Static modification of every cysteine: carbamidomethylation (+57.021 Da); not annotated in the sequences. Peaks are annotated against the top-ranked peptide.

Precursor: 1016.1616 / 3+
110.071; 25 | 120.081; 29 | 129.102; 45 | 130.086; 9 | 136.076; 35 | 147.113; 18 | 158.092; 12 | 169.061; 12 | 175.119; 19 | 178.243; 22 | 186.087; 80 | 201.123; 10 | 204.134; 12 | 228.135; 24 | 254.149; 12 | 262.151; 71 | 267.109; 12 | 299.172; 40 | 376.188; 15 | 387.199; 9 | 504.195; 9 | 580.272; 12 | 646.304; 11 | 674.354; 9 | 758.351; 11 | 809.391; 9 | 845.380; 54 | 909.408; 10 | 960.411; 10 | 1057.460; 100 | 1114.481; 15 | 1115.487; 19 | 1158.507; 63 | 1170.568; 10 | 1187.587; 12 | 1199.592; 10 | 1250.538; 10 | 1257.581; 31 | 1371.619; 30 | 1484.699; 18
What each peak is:
ion	m/z
y1	175.119
y2	262.151
y6	758.351
y7	845.380
y8	960.411
y9	1057.460
y10	1158.507
y11	1257.581
y12	1371.619
y13	1484.699
b2	186.087
b3	299.172
b6	674.354
b2-NH3	169.061
a2	158.092
internal-LS	201.123
internal-LN	228.135
internal-LFD	376.188
internal-PCVM(ox)	504.195
imm. F	120.081
imm. Y	136.076
Plausible peptides:
1) GQLFDLSKPCVM(ox)GILNVTPDSFYADSR [very high]
Molecular formula: C134H208N34O43S2; Error: +1.8 ppm; Cleavages seen: 13 of 26; Precursor neutral mass: 3045.463 Da; Order not fixed by the main ion series: G1-Q2, F4-L6, S7-I14, F22-D25

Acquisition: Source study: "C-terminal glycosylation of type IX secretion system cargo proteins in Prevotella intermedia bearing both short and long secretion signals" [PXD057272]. organism=Prevotella intermedia ATCC 25611 = DSM 20706. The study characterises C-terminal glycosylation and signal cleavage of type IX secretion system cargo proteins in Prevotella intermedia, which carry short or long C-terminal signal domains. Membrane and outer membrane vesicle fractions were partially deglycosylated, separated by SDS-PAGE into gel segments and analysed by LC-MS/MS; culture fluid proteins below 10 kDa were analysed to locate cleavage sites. Recorded for this sample: strain: ATCC 25611; medium: brain-heart infusion and tryptic soy broth with hemin, vitamin K and cysteine; time: 24 h growth. Digestion enzyme: trypsin. Instrument = Orbitrap Fusion Lumos.